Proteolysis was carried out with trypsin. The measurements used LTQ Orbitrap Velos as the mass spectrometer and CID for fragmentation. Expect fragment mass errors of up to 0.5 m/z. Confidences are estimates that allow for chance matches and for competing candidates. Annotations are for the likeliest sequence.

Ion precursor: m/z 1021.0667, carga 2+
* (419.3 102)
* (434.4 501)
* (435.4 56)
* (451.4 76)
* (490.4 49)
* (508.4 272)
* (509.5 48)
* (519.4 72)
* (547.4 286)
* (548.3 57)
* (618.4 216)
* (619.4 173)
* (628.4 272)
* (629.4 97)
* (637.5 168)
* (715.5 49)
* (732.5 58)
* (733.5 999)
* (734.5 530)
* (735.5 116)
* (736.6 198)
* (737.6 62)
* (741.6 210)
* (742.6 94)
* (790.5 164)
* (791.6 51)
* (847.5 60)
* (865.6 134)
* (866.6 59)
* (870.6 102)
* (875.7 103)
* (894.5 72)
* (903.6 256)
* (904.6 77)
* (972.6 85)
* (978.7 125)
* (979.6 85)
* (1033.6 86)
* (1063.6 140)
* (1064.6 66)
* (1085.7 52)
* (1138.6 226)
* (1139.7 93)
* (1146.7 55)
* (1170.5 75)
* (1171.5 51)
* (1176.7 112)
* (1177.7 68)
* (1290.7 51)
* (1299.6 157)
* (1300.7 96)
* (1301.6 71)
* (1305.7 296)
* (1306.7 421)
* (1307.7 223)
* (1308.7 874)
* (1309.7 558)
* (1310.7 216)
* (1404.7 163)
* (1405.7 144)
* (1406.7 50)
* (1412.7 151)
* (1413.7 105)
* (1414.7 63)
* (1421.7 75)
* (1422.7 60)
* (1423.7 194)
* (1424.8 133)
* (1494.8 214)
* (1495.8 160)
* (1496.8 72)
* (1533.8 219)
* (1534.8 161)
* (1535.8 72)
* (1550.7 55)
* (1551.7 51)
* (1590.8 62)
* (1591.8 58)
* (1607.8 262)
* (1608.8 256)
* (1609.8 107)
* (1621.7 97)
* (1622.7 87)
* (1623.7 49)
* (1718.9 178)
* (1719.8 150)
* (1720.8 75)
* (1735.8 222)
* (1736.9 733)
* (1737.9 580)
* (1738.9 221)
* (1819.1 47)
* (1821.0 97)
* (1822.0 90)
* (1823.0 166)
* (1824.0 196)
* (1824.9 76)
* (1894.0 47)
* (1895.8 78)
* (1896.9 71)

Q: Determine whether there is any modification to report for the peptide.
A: Yes, the peptide has an iTRAQ 8-plex tag on the N-terminus, carbamidomethylation on C7 and an iTRAQ 8-plex tag on K13.

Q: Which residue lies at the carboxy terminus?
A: K, that is, lysine.

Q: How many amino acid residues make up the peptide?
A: A total of 13 residues.

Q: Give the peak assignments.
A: 451.4 (y_1 +K[+304.2054]), 508.4 (y_2 +G), 637.5 (y_3 +E), 736.6 (y_4 +V), 865.6 (y_5 +E), 978.7 (y_6 +L), 1138.6 (y_7 +C[+57.0215]), 1308.7 (y_9 +GL), 1423.7 (y_10 +D), 1494.8 (y_11 +A), 1607.8 (y_12 +I), 434.4 (b_1 +[+304.2054]-E), 547.4 (b_2 +I), 618.4 (b_3 +A), 733.5 (b_4 +D), 790.5 (b_5 +G), 903.6 (b_6 +L), 1063.6 (b_7 +C[+57.0215]), 1176.7 (b_8 +L), 1305.7 (b_9 +E), 1404.7 (b_10 +V), 1533.8 (b_11 +E), 1590.8 (b_12 +G), 490.4 (y_2-H2O), 847.5 (y_5-H2O), 1290.7 (y_9-H2O), 715.5 (b_4-H2O), 519.4 (a_2), 435.4 (b_1 isotope), 509.5 (y_2 isotope), 548.3 (b_2 isotope), 734.5 (b_4 isotope), 737.6 (y_4 isotope), 791.6 (b_5 isotope), 866.6 (y_5 isotope), 904.6 (b_6 isotope), 979.6 (y_6 isotope), 1064.6 (b_7 isotope), 1139.7 (y_7 isotope), 1177.7 (b_8 isotope), 1309.7 (y_9 isotope), 1424.8 (y_10 isotope), 1495.8 (y_11 isotope), 1534.8 (b_11 isotope), 1591.8 (b_12 isotope), 1608.8 (y_12 isotope)

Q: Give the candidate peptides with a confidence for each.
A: [+304.2054]-EIADGLC[+57.0215]LEVEGK[+304.2054]
Probability: 0.90
Runners-up: nothing close

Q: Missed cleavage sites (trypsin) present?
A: None present.

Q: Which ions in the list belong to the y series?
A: y1, y2, y3, y4, y5, y6, y7, y9, y10, y11 and y12.

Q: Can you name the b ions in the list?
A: b1, b2, b3, b4, b5, b6, b7, b8, b9, b10, b11 and b12.

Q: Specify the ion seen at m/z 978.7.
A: The annotation at m/z 978.7 is y_6, which stands for the last 6 residues (LEVEGK), charge 1+.